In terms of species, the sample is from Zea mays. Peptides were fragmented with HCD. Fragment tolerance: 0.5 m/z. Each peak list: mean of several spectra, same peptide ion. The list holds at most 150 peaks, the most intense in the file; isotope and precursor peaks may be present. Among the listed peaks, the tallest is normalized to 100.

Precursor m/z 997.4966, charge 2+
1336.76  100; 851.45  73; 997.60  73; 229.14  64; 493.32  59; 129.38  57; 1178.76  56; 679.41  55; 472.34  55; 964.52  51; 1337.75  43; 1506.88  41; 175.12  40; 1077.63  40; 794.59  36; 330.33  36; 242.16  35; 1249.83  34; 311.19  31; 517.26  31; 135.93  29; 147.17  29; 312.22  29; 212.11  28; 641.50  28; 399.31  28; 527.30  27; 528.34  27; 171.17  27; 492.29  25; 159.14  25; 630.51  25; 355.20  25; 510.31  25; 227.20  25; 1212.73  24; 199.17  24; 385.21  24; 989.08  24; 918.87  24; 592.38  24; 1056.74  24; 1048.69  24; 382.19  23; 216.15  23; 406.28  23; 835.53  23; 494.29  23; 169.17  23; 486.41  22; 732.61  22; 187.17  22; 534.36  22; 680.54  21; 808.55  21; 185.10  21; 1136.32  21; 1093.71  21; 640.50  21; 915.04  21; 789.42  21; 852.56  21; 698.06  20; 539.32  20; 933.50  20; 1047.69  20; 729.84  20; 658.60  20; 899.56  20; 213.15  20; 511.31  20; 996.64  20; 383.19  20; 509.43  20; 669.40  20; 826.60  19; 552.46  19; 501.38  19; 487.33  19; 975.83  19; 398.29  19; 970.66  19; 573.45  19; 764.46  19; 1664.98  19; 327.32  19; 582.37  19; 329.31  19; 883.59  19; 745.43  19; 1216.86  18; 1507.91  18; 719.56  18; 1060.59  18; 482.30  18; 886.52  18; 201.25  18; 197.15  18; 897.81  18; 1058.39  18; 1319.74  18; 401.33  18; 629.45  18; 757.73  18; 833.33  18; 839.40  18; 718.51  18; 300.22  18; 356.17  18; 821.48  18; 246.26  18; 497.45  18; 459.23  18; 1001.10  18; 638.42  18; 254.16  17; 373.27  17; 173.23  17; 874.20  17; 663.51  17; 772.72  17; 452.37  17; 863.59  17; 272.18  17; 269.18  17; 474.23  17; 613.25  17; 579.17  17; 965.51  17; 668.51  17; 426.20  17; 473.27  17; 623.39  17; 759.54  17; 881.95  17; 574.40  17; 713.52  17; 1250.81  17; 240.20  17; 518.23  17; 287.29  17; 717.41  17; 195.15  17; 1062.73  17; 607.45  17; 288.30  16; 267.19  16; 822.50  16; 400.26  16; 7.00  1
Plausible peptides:
1. NNTSAGISATLLGDSVSAGMK, firm, 99%
PTMs: none
Elemental formula: C81H140N24O32S
Explained intensity: 31%
Order taken from the database: S4-A5, G6-I7, A18-M20
Annotated peaks: 147.17 y1, 201.25 a2, 212.11 b2-NH3, 229.14 b2, 330.33 b3, 399.31 b4-H2O, 406.28 y4, 493.32 y5, 494.29 y5 isotope, 527.30 b6-H2O, 539.32 y11 2+, 592.38 y6, 679.41 y7, 680.54 y7 isotope, 717.41 a8, 745.43 b8, 794.59 y8, 851.45 y9, 852.56 y9 isotope, 883.59 y19 2+, 964.52 y10, 965.51 y10 isotope, 1060.59 y11-NH3, 1077.63 y11, 1178.76 y12, 1249.83 y13, 1250.81 y13 isotope, 1319.74 y14-NH3, 1336.76 y14, 1337.75 y14 isotope, 1506.88 y16, 1507.91 y16 isotope, 1664.98 y18